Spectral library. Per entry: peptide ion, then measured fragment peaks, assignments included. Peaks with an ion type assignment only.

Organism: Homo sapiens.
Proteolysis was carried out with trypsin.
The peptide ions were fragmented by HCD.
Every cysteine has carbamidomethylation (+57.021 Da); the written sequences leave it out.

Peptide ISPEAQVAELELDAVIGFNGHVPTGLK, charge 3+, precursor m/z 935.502
120.081 : 4% "immonium F", 129.103 : 4% "y1-H2O", 130.087 : 3% "y1-NH3", 147.113 : 5% "y1", 173.129 : 9% "a2", 201.124 : 10% "b2", 298.141 : 36% "internal-PEA", 300.158 : 8% "internal-VAE",
314.134 : 4% "internal-SPE", 317.220 : 5% "y3", 341.220 : 10% "internal-AVIG", 369.215 : 5% "internal-PTGL", 370.209 : 3% "internal-AQVA", 385.174 : 4% "internal-SPEA", 426.199 : 29% "internal-PEAQ", 443.213 : 4% "internal-AELE",
471.249 : 4% "internal-LELD", 497.314 : 4% "y5-H2O", 515.321 : 100% "y5", 525.270 : 22% "internal-PEAQV", 596.307 : 16% "internal-PEAQVA", 614.388 : 15% "y6", 626.311 : 4% "b6", 808.468 : 9% "y8",
922.511 : 10% "y9", 1069.576 : 11% "y10", 1126.609 : 39% "y11", 1239.687 : 24% "y12"
Conf.: high, 98%